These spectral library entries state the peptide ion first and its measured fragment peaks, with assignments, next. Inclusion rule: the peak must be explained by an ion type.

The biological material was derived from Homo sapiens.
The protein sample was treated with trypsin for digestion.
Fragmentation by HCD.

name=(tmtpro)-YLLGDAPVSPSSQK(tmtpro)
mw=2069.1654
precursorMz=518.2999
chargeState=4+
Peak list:
[157.097,12] [internal-SP-CO]
[167.081,4] [internal-SP-H2O]
[169.097,4] [internal-AP]
[169.133,24] [internal-PV-CO]
[185.092,12] [internal-SP]
[187.107,6] [internal-VS]
[197.128,17] [internal-PV]
[254.113,8] [internal-SPS-H2O]
[266.149,8] [internal-PVS-H2O]
[272.124,4] [internal-SPS]
[281.679,5] [y2-NH3 2+]
[284.160,19] [internal-PVS]
[286.139,8] [internal-LGD]
[305.215,11] [intact tag]
[341.146,4] [internal-GDAP]
[425.752,12] [y5 2+]
[440.284,11] [a1]
[451.321,54] [y1]
[468.279,63] [b1]
[553.368,8] [a2]
[562.352,12] [y2-NH3]
[579.379,11] [y2]
[581.362,100] [b2]
[666.409,14] [y3]
[694.448,15] [b3]
[751.468,5] [b4]
[753.443,14] [y4]
[850.494,18] [y5]
[866.494,38] [b5]
[937.530,27] [b6]
//
Chance of being right: 0.99